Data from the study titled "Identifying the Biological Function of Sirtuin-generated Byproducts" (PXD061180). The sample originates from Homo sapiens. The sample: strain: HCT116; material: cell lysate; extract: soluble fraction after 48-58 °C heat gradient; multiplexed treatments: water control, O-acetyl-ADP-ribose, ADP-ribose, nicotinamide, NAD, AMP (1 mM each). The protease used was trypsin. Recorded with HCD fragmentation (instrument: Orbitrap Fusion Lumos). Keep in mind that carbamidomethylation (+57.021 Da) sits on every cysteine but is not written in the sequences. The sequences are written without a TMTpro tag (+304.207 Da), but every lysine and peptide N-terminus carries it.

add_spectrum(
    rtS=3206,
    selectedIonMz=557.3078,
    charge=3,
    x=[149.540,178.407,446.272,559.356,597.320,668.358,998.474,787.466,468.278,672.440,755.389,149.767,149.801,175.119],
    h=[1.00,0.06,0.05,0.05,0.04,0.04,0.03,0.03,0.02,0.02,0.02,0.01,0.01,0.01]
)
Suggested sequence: YEASQDLLGTLR
Match confidence: high, 99%
Close rivals: none
Molecular formula: C67[13C]7H121N17[15N]2O24
Calculated monoisotopic mass: 1668.9007 Da
Error: +0.5 ppm
Stretches of unproven order: G9-L11
Peak labels:
446.272,y4
559.356,y5
597.320,b2
668.358,b3
998.474,b6
787.466,y7
468.278,b1
672.440,y6
755.389,b4
175.119,y1